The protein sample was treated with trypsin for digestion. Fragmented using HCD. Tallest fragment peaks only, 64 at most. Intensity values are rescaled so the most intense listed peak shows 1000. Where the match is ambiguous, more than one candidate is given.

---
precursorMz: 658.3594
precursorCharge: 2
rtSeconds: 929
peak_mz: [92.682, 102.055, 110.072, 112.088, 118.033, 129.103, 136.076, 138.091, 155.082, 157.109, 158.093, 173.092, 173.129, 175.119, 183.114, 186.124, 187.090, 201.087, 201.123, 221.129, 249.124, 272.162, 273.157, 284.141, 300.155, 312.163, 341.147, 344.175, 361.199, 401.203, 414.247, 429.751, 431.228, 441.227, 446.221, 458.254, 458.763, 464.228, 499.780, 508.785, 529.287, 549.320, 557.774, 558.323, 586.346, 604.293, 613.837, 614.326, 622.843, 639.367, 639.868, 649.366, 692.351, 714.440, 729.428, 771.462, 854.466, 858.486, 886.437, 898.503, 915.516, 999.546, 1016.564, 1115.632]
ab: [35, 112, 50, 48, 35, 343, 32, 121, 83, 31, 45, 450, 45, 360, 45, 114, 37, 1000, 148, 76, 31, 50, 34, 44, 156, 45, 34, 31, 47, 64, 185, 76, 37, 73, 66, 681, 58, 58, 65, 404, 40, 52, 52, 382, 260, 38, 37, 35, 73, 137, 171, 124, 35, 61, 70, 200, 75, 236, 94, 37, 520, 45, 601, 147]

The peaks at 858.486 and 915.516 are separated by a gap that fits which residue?
For a gap of 57.030, the match is glycine (G), with residue mass 57.021.

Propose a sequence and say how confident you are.
AEVTGSGKKPWR
Estimated confidence: 0.99
Other possibilities: none found

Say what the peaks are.
102.055: Imm-E, 112.088: Imm-R-NH3, 157.109: y1-H2O, 158.093: y1-NH3, 173.092: a2, 173.129: int. VT-CO, 175.119: y1, 183.114: int. VT-H2O, 186.124: int. GK, 201.087: b2, 201.123: int. VT, 272.162: a3, 273.157: int. SGK, 284.141: int. PW, 300.155: b3, 344.175: y2-NH3, 361.199: y2, 401.203: b4, 429.751: y7^2, 441.227: y3-NH3, 458.254: y3, 499.780: y9-H2O^2, 508.785: y9^2, 549.320: y10-H2O^2, 558.323: y10^2, 586.346: y4, 613.837: y11-H2O^2, 614.326: y11-NH3^2, 622.843: y11^2, 714.440: y5, 771.462: y6, 858.486: y7, 915.516: y8, 999.546: y9-NH3, 1016.564: y9, 1115.632: y10